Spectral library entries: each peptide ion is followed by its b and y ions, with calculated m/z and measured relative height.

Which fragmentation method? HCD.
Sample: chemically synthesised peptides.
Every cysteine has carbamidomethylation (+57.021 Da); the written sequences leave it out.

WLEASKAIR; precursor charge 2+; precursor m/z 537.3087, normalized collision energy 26
175.119 = 6 [y1]
288.203 = 1 [y2]
300.171 = 27 [b2]
359.240 = 6 [y3]
387.727 = 19 [y7^2+]
429.213 = 9 [b3]
444.269 = 23 [y8^2+]
487.335 = 4 [y4]
500.250 = 2 [b4]
574.367 = 14 [y5]
645.404 = 30 [y6]
774.447 = 100 [y7]
887.531 = 18 [y8]

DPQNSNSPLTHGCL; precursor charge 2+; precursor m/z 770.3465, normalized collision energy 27
132.102 = 13 [y1]
213.087 = 17 [b2]
292.133 = 19 [y2]
341.146 = 26 [b3]
455.188 = 22 [b4]
486.213 = 44 [y4]
542.221 = 22 [b5]
587.261 = 54 [y5]
656.263 = 11 [b6]
664.307 = 22 [y12^2+]
712.833 = 74 [y13^2+]
743.295 = 15 [b7]
797.397 = 100 [y7]
884.429 = 53 [y8]
998.472 = 30 [y9]
1085.504 = 49 [y10]
1199.547 = 51 [y11]
1248.560 = 12 [b12]

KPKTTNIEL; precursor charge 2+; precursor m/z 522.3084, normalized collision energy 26
132.102 = 16 [y1]
226.155 = 9 [b2]
261.145 = 16 [y2]
335.698 = 3 [b6^2+]
354.250 = 2 [b3]
374.229 = 3 [y3]
392.240 = 23 [b7^2+]
455.298 = 2 [b4]
456.761 = 100 [b8^2+]
458.261 = 2 [y8^2+]
556.345 = 3 [b5]
670.388 = 15 [b6]
783.472 = 60 [b7]
818.462 = 4 [y7]
912.515 = 23 [b8]
915.515 = 14 [y8]

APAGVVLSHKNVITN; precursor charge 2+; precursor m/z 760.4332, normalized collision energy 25
133.061 = 2 [y1]
169.097 = 6 [b2]
234.108 = 10 [y2]
297.156 = 4 [b4]
347.193 = 5 [y3]
396.224 = 22 [b5]
446.261 = 3 [y4]
495.293 = 9 [b6]
537.806 = 5 [b11^2+]
587.341 = 43 [b12^2+]
608.377 = 14 [b7]
640.870 = 8 [y12^2+]
643.883 = 100 [b13^2+]
676.388 = 4 [y13^2+]
688.399 = 6 [y6]
694.406 = 53 [b14^2+]
695.409 = 4 [b8]
724.915 = 9 [y14^2+]
825.458 = 7 [y7]
832.468 = 5 [b9]
912.490 = 14 [y8]
960.562 = 4 [b10]
1025.574 = 15 [y9]
1074.605 = 3 [b11]
1124.642 = 14 [y10]
1173.674 = 11 [b12]
1286.758 = 10 [b13]